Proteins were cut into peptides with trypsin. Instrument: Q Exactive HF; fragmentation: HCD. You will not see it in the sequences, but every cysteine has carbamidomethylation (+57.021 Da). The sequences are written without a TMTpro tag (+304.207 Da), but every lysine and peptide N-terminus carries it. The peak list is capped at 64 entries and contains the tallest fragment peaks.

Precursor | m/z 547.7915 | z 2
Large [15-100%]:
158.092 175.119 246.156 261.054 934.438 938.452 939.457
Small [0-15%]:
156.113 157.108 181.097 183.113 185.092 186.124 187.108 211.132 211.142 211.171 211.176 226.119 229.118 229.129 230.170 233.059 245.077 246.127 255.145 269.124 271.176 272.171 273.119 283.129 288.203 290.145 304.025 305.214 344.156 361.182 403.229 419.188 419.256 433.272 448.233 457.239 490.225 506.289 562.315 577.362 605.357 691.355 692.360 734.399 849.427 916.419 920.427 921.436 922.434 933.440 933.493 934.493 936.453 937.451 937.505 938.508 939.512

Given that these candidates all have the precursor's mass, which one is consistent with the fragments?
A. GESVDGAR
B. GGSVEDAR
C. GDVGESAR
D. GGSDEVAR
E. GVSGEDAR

Candidate B. Ion types: b and y; matched: 3 for A, 9 for B, 3 for C, 5 for D and 7 for E.

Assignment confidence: 99%
Peak annotations:
  175.119 y1
  246.156 y2
  361.182 y3
  490.225 y4
  419.256 b2
  506.289 b3
  605.357 b4
  734.399 b5
  849.427 b6
  157.108 y1-H2O
  158.092 y1-NH3
  229.129 y2-NH3
  344.156 y3-NH3
  577.362 a4
  187.108 SV internal
  229.118 VE internal
  245.077 ED internal
  305.214 cleaved tag